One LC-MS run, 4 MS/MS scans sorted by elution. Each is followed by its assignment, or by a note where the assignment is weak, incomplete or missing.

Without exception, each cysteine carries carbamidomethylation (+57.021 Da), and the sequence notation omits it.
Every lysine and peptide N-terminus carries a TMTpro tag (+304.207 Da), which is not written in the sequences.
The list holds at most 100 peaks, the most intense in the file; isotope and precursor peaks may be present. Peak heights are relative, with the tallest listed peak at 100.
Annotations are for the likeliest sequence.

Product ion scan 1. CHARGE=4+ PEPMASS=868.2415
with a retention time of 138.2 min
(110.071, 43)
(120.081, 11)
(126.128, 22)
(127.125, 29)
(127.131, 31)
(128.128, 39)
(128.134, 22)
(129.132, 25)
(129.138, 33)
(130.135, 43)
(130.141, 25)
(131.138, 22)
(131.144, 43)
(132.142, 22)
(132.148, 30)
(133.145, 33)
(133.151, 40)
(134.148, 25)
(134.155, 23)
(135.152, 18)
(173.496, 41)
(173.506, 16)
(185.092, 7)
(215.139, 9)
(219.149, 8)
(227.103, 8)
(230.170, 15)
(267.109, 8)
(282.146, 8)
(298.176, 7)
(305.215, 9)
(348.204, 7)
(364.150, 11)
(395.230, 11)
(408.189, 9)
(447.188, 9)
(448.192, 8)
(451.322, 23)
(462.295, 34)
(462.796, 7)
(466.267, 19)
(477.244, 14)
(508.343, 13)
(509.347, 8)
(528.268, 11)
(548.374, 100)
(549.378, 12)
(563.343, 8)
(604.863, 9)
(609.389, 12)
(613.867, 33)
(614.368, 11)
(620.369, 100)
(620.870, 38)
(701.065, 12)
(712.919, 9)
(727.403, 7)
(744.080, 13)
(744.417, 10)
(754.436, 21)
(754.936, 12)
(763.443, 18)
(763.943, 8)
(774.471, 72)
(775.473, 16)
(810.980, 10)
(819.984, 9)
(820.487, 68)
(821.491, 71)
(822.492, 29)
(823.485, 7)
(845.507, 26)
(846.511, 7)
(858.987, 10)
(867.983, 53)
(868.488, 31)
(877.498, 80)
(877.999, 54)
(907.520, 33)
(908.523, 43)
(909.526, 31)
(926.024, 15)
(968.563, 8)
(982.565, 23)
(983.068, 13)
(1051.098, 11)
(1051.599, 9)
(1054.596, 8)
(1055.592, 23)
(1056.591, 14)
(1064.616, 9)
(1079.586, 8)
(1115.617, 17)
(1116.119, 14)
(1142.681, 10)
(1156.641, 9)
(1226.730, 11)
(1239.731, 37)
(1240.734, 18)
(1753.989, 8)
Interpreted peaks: H immonium = 110.071, tag reporter = 126.128, tag reporter = 127.125, tag reporter = 127.131, tag reporter = 128.128, tag reporter = 128.134, tag reporter = 129.132, tag reporter = 129.138, tag reporter = 130.135, tag reporter = 130.141, tag reporter = 131.138, tag reporter = 131.144, tag reporter = 132.142, tag reporter = 132.148, tag reporter = 133.145, tag reporter = 133.151, tag reporter = 134.148, tag reporter = 134.155, tag reporter = 135.152, PS internal = 185.092, TI internal = 215.139, EP internal = 227.103, HE internal = 267.109, PPS internal = 282.146, PSL internal = 298.176, intact tag = 305.215, PIH internal = 348.204, PPSL internal = 395.230, y_1 = 451.322, b_3²⁺ = 462.295, b_3²⁺ iso1 = 462.796, PPSLA internal = 466.267, PIHE internal = 477.244, PTTID internal = 528.268, y_2 = 548.374, y_2 iso1 = 549.378, b_5²⁺ = 563.343, b_6-H2O²⁺ = 604.863, b_6²⁺ = 613.867, b_6²⁺ iso1 = 614.368, y_9²⁺ = 620.369, y_9²⁺ iso1 = 620.870, b_14³⁺ = 701.065, b_8²⁺ = 712.919, b_15³⁺ = 744.080, b_15³⁺ iso1 = 744.417, b_9-H2O²⁺ = 754.436, b_9-H2O²⁺ iso1 = 754.936, b_9²⁺ = 763.443, b_9²⁺ iso1 = 763.943, y_4 = 774.471, y_4 iso1 = 775.473, b_10-H2O²⁺ = 810.980, b_10²⁺ = 819.984, b_10²⁺ iso1 = 820.487, y_5 = 845.507, y_5 iso1 = 846.511, b_11²⁺ = 877.498, b_11²⁺ iso1 = 877.999, b_12²⁺ = 926.024, b_13²⁺ = 982.565, b_13²⁺ iso1 = 983.068, b_14²⁺ = 1051.098, b_14²⁺ iso1 = 1051.599, b_15²⁺ = 1115.617, b_15²⁺ iso1 = 1116.119, y_8 = 1142.681, b_6 = 1226.730, y_9 = 1239.731, y_9 iso1 = 1240.734, b_11 = 1753.989
Match: KADTTTPTTIDPIHEPPSLAPEPK isolated at M+1 - near certain

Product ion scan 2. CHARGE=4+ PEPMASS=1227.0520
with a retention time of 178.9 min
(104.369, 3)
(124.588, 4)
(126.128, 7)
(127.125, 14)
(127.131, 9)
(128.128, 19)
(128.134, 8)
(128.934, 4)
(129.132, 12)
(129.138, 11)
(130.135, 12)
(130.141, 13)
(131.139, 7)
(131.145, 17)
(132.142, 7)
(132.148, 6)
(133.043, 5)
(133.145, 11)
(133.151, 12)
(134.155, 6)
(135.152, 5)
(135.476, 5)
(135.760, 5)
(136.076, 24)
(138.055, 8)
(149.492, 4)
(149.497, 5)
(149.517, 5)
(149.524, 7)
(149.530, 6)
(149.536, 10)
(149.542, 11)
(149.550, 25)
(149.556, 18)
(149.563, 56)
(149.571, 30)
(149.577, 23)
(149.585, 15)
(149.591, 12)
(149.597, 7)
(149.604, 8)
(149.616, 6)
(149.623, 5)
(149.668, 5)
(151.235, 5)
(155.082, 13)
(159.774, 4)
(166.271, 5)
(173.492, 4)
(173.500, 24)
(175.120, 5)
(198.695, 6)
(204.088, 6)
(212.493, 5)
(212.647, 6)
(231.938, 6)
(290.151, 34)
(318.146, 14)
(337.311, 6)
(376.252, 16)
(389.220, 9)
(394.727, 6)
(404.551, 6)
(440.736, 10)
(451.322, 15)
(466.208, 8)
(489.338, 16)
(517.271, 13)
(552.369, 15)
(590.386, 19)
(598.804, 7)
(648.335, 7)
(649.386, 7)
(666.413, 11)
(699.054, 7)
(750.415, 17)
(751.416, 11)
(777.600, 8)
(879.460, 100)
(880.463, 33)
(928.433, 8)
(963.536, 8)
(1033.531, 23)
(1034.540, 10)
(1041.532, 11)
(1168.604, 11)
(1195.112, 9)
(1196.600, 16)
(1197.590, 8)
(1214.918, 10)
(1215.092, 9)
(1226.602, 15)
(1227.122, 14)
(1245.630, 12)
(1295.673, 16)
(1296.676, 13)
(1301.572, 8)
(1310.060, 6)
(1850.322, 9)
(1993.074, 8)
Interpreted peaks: tag reporter = 126.128, tag reporter = 127.125, tag reporter = 127.131, tag reporter = 128.128, tag reporter = 128.134, tag reporter = 129.132, tag reporter = 129.138, tag reporter = 130.135, tag reporter = 130.141, tag reporter = 131.139, tag reporter = 131.145, tag reporter = 132.142, tag reporter = 132.148, C(cam) immonium = 133.043, tag reporter = 133.145, tag reporter = 133.151, tag reporter = 134.155, tag reporter = 135.152, Y immonium = 136.076, PGY internal = 318.146, b_1 = 376.252, y_1 = 451.322, b_2 = 489.338, y_2 = 552.369, b_3 = 590.386, y_3-NH3 = 649.386, y_3 = 666.413, b_4 = 750.415, b_4 iso1 = 751.416, b_5 = 879.460, b_5 iso1 = 880.463, y_13²⁺ = 928.433, b_7 = 1033.531, b_7 iso1 = 1034.540, y_6 = 1041.532, a_8 = 1168.604, b_8 = 1196.600, y_8 = 1245.630, b_9 = 1295.673, b_9 iso1 = 1296.676
Match: ALTCEPGYVLTDGECTDVDECVTGTHNCQAGFSCQNTK isolated at M+2 - likely; ALTCEPGYVLTDGECTDVDECVTGTHN[Deamidated]CQAGFSCQNTK isolated at M+1 - long shot
Deamidation and a 13C precursor both add about 1 Da.

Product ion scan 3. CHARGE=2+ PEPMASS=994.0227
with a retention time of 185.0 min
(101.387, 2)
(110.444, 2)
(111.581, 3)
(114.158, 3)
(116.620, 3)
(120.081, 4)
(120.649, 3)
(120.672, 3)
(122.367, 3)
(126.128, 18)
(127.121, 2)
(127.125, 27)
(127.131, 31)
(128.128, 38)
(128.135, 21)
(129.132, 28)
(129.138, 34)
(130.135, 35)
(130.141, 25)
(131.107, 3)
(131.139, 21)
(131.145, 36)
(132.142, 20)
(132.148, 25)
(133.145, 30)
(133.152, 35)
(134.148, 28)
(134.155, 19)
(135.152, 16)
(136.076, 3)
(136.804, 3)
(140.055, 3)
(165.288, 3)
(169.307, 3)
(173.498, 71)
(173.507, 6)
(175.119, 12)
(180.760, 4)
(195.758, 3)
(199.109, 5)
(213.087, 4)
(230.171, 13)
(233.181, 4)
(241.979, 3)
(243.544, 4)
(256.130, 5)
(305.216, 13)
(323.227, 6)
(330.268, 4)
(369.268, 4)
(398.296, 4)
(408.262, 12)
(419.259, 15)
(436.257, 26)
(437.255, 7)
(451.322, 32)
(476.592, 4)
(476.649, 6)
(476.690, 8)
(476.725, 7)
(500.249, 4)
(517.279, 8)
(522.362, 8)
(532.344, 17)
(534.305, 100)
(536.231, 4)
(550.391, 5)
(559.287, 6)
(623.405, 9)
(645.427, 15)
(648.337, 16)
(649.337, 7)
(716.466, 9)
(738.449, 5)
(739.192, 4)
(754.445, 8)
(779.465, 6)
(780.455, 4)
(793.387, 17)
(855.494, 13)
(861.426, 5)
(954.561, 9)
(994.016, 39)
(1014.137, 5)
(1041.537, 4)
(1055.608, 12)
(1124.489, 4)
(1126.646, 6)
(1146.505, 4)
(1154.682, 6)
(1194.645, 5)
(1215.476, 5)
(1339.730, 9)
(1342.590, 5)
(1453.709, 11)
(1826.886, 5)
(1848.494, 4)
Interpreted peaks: F immonium = 120.081, tag reporter = 126.128, tag reporter = 127.121, tag reporter = 127.125, tag reporter = 127.131, tag reporter = 128.128, tag reporter = 128.135, tag reporter = 129.132, tag reporter = 129.138, tag reporter = 130.135, tag reporter = 130.141, tag reporter = 131.139, tag reporter = 131.145, tag reporter = 132.142, tag reporter = 132.148, tag reporter = 133.145, tag reporter = 133.152, tag reporter = 134.148, tag reporter = 134.155, tag reporter = 135.152, intact tag = 305.216, a_1 = 408.262, b_1 = 436.257, y_1 = 451.322, y_2 = 550.391, b_3 = 648.337, b_3 iso1 = 649.337, y_4 = 779.465, y_7 = 1126.646
Match: MPDPDFTVNDVK isolated at M+1 - likely; MPDPDFTVN[Deamidated]DVK - long shot
Deamidation and a 13C precursor both add about 1 Da.

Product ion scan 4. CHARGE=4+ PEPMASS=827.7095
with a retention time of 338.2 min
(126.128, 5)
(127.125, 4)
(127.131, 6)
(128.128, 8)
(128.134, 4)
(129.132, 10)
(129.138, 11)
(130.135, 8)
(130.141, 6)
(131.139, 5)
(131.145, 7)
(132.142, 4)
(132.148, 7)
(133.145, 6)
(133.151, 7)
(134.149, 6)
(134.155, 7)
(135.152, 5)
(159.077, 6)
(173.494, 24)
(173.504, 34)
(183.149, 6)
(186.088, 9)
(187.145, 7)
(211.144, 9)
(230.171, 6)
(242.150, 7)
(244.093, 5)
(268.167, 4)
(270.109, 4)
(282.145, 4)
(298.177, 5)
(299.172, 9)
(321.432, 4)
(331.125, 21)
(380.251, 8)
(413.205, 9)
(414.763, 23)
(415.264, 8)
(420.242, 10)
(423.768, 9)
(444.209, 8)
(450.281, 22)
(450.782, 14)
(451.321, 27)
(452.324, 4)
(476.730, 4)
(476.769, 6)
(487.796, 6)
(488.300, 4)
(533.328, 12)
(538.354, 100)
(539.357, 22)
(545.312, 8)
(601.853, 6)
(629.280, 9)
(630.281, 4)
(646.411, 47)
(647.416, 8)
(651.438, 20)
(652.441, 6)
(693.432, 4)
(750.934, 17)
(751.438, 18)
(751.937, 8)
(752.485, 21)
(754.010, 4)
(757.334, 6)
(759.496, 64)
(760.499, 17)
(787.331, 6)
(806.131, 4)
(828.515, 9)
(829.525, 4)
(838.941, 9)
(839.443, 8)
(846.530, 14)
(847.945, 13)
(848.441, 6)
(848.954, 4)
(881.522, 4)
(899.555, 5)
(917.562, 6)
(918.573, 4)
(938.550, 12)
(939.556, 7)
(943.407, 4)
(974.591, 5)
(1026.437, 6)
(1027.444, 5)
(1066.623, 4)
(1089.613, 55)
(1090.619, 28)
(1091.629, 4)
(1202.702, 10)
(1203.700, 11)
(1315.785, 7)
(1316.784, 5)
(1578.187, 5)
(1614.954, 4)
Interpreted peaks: tag reporter = 126.128, tag reporter = 127.125, tag reporter = 127.131, tag reporter = 128.128, tag reporter = 128.134, tag reporter = 129.132, tag reporter = 129.138, tag reporter = 130.135, tag reporter = 130.141, tag reporter = 131.139, tag reporter = 131.145, tag reporter = 132.142, tag reporter = 132.148, tag reporter = 133.145, tag reporter = 133.151, tag reporter = 134.149, tag reporter = 134.155, tag reporter = 135.152, y_1 = 451.321, y_1 iso1 = 452.324, b_2 = 533.328, b_3 = 646.411, b_3 iso1 = 647.416, b_4 = 759.496, b_4 iso1 = 760.499, b_5 = 846.530
Match: LDIISEDISELQKN[Deamidated]QTTTM[Oxidation]AK - toss-up; LDIISEDISELQKNQTTTM[Oxidation]AK isolated at M+1 - long shot; LDIISEDISELQKNQ[Deamidated]TTTM[Oxidation]AK - long shot; LDIISEDISELQ[Deamidated]KNQTTTM[Oxidation]AK - long shot
Deamidation and a 13C precursor both add about 1 Da.

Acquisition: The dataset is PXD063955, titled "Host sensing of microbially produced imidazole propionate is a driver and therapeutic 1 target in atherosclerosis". The biological source of the sample is Mus musculus. The study tests whether the microbial metabolite imidazole propionate (ImP) drives atherosclerosis through the imidazoline-1 receptor in myeloid cells. Mouse bone marrow-derived macrophages and embryonic fibroblasts were treated in vitro with or without ImP (10 µM), with or without the receptor antagonist AGN192403, for 3 h, then analysed by proteomics and phosphoproteomics. Digestion was done with trypsin. The peptide ions were fragmented by HCD; the mass spectrometer was Orbitrap Fusion.